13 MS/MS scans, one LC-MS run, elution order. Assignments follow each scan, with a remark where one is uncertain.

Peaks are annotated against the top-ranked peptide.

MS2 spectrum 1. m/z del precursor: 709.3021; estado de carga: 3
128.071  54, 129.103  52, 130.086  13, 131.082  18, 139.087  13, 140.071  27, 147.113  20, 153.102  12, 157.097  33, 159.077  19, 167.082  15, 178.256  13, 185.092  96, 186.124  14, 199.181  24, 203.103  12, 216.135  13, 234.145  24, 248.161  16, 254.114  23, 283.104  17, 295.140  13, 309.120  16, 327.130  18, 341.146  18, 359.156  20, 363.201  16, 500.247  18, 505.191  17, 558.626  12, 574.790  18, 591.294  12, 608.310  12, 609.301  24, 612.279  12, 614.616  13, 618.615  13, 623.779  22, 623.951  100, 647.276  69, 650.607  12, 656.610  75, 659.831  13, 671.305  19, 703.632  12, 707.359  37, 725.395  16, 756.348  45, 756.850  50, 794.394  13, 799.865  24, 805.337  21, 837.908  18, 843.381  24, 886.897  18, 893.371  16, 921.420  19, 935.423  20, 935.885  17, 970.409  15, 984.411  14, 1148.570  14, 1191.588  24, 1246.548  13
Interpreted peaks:
y1-H2O	129.103
y1-NH3	130.086
a2	131.082
y1	147.113
b2	159.077
y2-H2O	216.135
y2	234.145
internal-PSSS	359.156
y6^2	363.201
y4	500.247
y10-H3PO4^2	574.790
y10^2	623.779
y17^3	656.610
precursor-NH3^3	703.632
y6	725.395
y13-H3PO4^2	756.348
y13-H3PO4^2 M+1	756.850
y14-H3PO4^2	799.865
y13^2	805.337
y15-H3PO4^2	843.381
y16-H3PO4^2	886.897
y17-H3PO4^2	935.423
y16^2	935.885
y17^2	984.411
y10-H3PO4	1148.570
y10	1246.548
Best match: GTPSSSPVS(ph)PQES(ph)PKHESK (confidence 99%)

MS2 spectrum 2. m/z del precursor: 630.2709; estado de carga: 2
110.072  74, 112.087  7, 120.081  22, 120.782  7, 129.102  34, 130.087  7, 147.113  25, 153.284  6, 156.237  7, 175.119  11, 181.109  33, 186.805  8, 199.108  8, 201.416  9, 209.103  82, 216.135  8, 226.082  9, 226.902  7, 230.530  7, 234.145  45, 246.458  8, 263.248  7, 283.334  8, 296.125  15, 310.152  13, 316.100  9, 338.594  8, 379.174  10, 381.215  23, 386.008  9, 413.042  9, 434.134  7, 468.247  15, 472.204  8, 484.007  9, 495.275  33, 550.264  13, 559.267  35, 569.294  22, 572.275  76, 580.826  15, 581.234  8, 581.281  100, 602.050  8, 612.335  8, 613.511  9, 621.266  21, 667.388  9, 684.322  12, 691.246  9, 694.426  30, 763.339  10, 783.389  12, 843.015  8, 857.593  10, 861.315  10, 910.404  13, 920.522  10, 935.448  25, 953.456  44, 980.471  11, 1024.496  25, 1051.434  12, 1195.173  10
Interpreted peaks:
immonium H	110.072
immonium F	120.081
y1-H2O	129.102
y1-NH3	130.087
y1	147.113
a2	181.109
b2	209.103
y2-H2O	216.135
y2	234.145
b3	310.152
b4-H3PO4	379.174
y3	381.215
y4	468.247
y5	569.294
precursor-H3PO4^2	581.281
precursor-H2O^2	621.266
y6	684.322
b6	691.246
y7	783.389
b8-H2O	861.315
y9-H3PO4	953.456
y10-H3PO4	1024.496
y9	1051.434
Best match: HATS(ph)VDTSFSK (confidence 95%)

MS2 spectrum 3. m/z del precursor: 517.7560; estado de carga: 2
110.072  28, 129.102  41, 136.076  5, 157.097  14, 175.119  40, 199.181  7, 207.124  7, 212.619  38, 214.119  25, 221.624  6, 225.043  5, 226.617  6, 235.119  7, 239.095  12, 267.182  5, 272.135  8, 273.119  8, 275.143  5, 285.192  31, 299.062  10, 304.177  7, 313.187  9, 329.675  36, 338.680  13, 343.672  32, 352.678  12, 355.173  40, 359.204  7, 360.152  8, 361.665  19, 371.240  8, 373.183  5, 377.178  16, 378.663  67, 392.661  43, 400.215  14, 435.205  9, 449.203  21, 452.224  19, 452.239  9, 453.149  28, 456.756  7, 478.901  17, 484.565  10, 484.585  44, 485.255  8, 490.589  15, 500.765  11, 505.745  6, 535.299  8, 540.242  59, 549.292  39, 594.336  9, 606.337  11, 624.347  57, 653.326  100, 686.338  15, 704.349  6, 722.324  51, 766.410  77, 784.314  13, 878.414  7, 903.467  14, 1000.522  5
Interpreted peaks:
a2	129.102
b2	157.097
y1	175.119
b3	214.119
a4	285.192
b4	313.187
y6^2	361.665
y3	371.240
y6-H3PO4	624.347
y6	722.324
y8	878.414
Best match: GVGVPSS(ph)PVR (confidence 80%); GVGVPS(ph)SPVR (confidence 15%)
These differ only in where the modification sits.

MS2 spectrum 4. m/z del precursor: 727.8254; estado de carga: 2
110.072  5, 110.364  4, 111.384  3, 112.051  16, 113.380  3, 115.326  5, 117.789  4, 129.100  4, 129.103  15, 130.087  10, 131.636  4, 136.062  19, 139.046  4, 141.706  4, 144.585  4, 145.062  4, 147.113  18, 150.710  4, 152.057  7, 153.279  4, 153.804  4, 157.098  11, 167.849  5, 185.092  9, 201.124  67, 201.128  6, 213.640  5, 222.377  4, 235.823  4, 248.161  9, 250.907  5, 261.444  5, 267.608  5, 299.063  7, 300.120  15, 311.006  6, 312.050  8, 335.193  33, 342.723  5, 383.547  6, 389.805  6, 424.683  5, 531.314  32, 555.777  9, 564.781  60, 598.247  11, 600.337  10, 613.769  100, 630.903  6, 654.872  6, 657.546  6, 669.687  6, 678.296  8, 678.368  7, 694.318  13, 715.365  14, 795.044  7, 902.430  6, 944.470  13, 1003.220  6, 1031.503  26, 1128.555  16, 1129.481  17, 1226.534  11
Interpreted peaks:
y1-H2O	129.103
y1-NH3	130.087
y1	147.113
internal-PS-CO	157.098
internal-PS	185.092
a2	201.124
y2	248.161
internal-PSD	300.120
y3	335.193
y5	531.314
y11-H3PO4^2	564.781
y6-H3PO4	600.337
y11^2	613.769
y9-H3PO4	944.470
y10-H3PO4	1031.503
y11-H3PO4	1128.555
y10	1129.481
y11	1226.534
Best match: DIPSDTQS(ph)PVSTK (confidence 95%)

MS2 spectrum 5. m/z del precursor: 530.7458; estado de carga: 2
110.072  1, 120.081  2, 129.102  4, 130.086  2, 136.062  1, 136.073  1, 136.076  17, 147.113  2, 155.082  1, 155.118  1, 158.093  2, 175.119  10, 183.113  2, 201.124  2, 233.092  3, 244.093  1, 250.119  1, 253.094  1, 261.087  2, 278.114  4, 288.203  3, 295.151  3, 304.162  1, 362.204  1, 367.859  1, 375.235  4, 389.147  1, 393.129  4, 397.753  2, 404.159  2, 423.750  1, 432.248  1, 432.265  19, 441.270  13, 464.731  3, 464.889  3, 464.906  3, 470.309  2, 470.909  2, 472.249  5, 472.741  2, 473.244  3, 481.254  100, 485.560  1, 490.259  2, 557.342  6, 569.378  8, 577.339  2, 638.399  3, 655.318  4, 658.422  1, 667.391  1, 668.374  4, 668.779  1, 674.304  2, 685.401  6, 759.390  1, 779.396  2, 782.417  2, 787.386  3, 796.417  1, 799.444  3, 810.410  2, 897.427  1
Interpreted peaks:
immonium Y	136.076
y1-NH3	158.093
y1	175.119
a2	250.119
b2-NH3	261.087
b2	278.114
y2	288.203
y3	375.235
b3-NH3	389.147
y4-H2O	470.309
y5-H3PO4	557.342
y5	655.318
y6-H3PO4	685.401
y7-H3PO4	799.444
y7	897.427
Best match: YNQS(ph)ISLR (confidence 95%)

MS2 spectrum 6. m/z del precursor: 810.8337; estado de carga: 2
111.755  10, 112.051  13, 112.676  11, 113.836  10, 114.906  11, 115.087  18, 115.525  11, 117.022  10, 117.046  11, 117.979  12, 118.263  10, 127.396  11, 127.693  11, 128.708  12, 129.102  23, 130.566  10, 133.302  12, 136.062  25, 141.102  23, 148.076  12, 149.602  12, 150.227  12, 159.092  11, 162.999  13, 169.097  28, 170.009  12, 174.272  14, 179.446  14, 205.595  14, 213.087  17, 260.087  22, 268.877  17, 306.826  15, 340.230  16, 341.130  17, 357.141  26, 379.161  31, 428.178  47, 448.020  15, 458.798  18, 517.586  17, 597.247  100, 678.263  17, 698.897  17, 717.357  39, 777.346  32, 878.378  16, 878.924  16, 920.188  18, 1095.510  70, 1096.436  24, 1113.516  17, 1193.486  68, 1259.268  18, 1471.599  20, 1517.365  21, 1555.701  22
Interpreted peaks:
y1-H2O	129.102
immonium W	159.092
b3	260.087
b4	357.141
b5	428.178
y10^2	597.247
y6	717.357
y10-H3PO4	1095.510
y9	1096.436
y10	1193.486
Best match: SGDPAPPDS(ph)PSWEAK (confidence 90%)

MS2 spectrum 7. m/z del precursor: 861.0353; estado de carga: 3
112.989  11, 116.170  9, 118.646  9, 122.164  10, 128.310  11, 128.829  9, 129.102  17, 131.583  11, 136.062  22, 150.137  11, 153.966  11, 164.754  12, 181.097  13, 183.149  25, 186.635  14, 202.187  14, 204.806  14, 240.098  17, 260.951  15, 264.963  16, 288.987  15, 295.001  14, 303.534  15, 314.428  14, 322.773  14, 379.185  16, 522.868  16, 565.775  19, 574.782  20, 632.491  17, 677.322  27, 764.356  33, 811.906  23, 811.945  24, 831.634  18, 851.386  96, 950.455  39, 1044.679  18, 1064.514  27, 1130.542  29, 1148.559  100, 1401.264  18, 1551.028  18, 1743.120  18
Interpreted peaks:
b2-H2O	240.098
y11-H2O^2	565.775
y11^2	574.782
y6	677.322
y7	764.356
y8	851.386
y9	950.455
y11-H2O	1130.542
y11	1148.559
Best match: EQGTES(ph)RSST(ph)PLPTVSSSAENTR (confidence 10%); EQGT(ph)ESRSST(ph)PLPTVSSSAENTR (confidence 10%); EQGTESRSS(ph)T(ph)PLPTVSSSAENTR (confidence 10%); EQGTESRS(ph)ST(ph)PLPTVSSSAENTR (confidence 10%); none of these (confidence 60%)
These differ only in where the modification sits.

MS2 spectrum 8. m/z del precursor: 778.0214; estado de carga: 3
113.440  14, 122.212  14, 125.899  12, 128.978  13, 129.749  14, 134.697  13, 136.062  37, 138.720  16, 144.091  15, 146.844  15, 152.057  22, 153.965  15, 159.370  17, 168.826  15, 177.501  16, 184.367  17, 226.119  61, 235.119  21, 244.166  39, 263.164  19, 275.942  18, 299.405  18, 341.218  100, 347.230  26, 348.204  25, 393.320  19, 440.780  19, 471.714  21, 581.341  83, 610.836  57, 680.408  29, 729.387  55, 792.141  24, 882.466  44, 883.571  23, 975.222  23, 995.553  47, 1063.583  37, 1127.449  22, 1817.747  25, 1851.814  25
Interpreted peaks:
y3	347.230
internal-PHI	348.204
y5	581.341
y11^2	610.836
y6	680.408
y8	882.466
y9	995.553
Best match: LNS(ph)QESDEEPQISDVPHISK (confidence 60%); LNSQES(ph)DEEPQISDVPHISK (confidence 30%)
These differ only in where the modification sits.

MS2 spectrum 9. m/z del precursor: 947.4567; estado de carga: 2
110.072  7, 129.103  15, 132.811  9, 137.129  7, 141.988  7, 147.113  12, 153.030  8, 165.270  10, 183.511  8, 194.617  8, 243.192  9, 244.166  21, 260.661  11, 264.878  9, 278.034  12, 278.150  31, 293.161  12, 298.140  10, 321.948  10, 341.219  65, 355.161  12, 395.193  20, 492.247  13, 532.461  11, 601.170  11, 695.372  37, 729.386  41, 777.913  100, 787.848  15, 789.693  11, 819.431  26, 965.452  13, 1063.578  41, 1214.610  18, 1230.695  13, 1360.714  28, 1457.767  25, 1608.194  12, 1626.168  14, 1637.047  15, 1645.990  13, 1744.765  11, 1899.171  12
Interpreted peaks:
y1-H2O	129.103
y1	147.113
y2	244.166
internal-PAE	298.140
y3	341.219
internal-PQE	355.161
internal-PPAE	395.193
internal-PPPAE	492.247
y6	695.372
y14^2	729.386
y15^2	777.913
y16-H3PO4^2	819.431
y10	1063.578
y13	1360.714
y14	1457.767
Best match: SAT(ph)PPPAEPASLPQEPPK (confidence 85%); S(ph)ATPPPAEPASLPQEPPK (confidence 10%)
These differ only in where the modification sits.

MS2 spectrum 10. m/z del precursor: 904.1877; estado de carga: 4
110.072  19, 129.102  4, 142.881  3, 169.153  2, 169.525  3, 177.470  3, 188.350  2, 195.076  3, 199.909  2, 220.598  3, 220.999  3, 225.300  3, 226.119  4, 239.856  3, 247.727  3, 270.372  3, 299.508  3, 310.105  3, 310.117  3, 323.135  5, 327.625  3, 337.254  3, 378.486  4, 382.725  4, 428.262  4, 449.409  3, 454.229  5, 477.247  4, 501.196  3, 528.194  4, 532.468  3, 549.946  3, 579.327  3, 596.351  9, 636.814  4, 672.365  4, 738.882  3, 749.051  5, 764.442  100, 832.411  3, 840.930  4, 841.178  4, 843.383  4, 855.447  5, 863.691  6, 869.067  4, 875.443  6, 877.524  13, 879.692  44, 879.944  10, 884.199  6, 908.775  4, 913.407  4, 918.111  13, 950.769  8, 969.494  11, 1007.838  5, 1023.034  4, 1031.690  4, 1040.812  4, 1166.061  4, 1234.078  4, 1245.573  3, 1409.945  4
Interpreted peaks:
immonium H	110.072
internal-PQ	226.119
y8^2	382.725
y4	428.262
internal-PQLD	454.229
y6-NH3	579.327
y6	596.351
y22^3	749.051
y8	764.442
y9	877.524
precursor-H3PO4^4	879.692
precursor-H3PO4^4 M+1	879.944
b25^3	950.769
y27^3	969.494
y28^3	1007.838
Best match: SS(ph)PQLDPLRKS(ph)PTM(ox)EQAVQTASAHLPAPAPVGR (confidence 10%); S(ph)SPQLDPLRKS(ph)PTM(ox)EQAVQTASAHLPAPAPVGR (confidence 10%); SS(ph)PQLDPLRKSPTM(ox)EQAVQTAS(ph)AHLPAPAPVGR (confidence 5%); S(ph)S(ph)PQLDPLRKSPTM(ox)EQAVQTASAHLPAPAPVGR (confidence 5%); none of these (confidence 70%)
These differ only in where the modification sits.

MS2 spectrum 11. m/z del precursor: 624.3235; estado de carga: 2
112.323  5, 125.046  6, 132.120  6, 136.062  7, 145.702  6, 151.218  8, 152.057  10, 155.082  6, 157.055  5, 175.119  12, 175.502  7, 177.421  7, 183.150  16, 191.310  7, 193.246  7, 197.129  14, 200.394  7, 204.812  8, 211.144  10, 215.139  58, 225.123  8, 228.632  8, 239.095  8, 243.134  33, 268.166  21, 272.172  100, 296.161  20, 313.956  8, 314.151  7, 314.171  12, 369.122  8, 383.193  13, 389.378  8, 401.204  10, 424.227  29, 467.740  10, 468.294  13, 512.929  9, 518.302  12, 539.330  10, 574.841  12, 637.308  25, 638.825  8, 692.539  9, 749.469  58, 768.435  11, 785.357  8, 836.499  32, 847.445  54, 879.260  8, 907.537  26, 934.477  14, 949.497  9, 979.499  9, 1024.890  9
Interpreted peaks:
y1	175.119
internal-PL-CO	183.150
internal-PL	211.144
a2	215.139
b2-H2O	225.123
b2	243.134
y2	272.172
b3-H2O	296.161
b3	314.171
b4-H2O	383.193
b4	401.204
y7^2	424.227
y8^2	467.740
y4-H3PO4	468.294
y5-H3PO4	539.330
y5	637.308
y7-H3PO4	749.469
y8-H3PO4	836.499
y7	847.445
y9-H3PO4	907.537
y8	934.477
Best match: ELASPLALT(ph)PR (confidence 99%)

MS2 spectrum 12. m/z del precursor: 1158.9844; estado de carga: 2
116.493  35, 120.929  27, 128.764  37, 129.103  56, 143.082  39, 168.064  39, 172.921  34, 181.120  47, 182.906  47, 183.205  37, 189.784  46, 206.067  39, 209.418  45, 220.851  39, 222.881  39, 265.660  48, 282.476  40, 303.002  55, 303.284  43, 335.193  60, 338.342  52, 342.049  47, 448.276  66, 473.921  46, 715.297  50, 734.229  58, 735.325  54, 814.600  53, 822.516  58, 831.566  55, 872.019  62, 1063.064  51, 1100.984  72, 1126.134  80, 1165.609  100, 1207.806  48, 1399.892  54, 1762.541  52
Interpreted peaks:
y1-H2O	129.103
b2	143.082
y3	335.193
y4	448.276
y11	1165.609
Best match: AASADSTT(ph)EGT(ph)PTDGFTVLSTK (confidence 15%); AASADS(ph)TTEGT(ph)PTDGFTVLSTK (confidence 10%); AASADS(ph)TT(ph)EGTPTDGFTVLSTK (confidence 5%); AASADST(ph)TEGT(ph)PTDGFTVLSTK (confidence 5%); none of these (confidence 65%)
These differ only in where the modification sits.

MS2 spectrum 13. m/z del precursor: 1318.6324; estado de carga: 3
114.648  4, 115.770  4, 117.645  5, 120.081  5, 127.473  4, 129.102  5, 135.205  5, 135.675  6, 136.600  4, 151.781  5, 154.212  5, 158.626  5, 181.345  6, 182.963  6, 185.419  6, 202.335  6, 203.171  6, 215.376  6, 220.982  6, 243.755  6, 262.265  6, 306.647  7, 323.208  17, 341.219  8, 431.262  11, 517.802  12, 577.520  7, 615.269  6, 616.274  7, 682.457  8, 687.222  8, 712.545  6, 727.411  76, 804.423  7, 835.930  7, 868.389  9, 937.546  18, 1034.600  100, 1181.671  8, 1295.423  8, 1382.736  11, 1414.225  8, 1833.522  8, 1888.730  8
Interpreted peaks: no assignments
Best match: not identified

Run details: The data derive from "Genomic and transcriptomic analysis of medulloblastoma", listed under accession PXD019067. Species of origin: Mus musculus. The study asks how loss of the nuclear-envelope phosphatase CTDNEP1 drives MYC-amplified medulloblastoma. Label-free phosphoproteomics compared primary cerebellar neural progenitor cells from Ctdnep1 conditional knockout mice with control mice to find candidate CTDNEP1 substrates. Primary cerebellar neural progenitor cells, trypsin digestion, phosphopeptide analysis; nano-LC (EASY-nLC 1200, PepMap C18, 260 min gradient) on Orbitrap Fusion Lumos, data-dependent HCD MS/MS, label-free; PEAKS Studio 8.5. The sample: material: cerebellar neural progenitor cells (primary culture); extract: phosphopeptides. Proteins were proteolysed with trypsin.